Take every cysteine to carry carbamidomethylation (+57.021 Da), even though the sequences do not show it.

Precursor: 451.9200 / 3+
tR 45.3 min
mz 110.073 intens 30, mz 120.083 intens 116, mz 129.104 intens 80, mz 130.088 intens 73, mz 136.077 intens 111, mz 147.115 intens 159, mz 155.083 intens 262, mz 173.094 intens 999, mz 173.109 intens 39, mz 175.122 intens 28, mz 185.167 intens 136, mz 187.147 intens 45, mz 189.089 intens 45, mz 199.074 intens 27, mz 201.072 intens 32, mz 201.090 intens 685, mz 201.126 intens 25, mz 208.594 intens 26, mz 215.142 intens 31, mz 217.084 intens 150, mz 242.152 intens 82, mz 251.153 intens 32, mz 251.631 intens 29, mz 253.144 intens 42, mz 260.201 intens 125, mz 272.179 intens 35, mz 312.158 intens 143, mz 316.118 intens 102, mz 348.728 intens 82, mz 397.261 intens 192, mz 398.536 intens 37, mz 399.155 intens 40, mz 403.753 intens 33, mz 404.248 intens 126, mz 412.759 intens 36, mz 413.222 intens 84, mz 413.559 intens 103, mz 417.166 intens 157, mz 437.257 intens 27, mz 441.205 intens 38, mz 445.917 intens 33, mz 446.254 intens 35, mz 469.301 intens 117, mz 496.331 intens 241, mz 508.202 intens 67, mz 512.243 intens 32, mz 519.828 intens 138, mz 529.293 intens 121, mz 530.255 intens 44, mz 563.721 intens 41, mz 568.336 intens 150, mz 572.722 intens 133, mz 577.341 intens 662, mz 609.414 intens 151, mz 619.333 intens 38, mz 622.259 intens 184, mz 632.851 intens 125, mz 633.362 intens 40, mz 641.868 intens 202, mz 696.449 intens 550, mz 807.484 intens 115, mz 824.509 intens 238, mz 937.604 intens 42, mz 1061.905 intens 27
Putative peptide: AEDTLQSLVHIK 0.99
Matched intensity: 77%
Cleavages seen: 11 of 11
Protein's organism: Homo sapiens
Precursor neutral mass: 1352.738 Da
Interpreted peaks: y1 at 147.115, y2 at 260.201, y3 at 397.261, y4 at 496.331, y5 at 609.414, y6 at 696.449, y6(2+) at 348.728, y7 at 824.509, y7(2+) at 412.759, y8 at 937.604, y8(2+) at 469.301, y9(2+) at 519.828, y10(2+) at 577.341, y11(2+) at 641.868, b2 at 201.090, b3 at 316.118, b4 at 417.166, b5 at 530.255, y1-H2O at 129.104, y1-NH3 at 130.088, y7-NH3 at 807.484, y7-H2O(2+) at 403.753, y7-NH3(2+) at 404.248, y10-H2O(2+) at 568.336, y11-H2O(2+) at 632.851, b4-H2O at 399.155, b5-H2O at 512.243, a2 at 173.094, precursor-H2O(3+) at 445.917, int. TL-CO at 187.147, int. DT-CO at 189.089, int. DT-H2O at 199.074, int. SL at 201.126, int. TL at 215.142, int. DT at 217.084, int. LQ at 242.152, int. HI at 251.153, int. SLVH at 437.257, H immonium at 110.073, precursor-H2O(3+) 13C at 446.254

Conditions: The material is from Homo sapiens. Acquired with HCD fragmentation.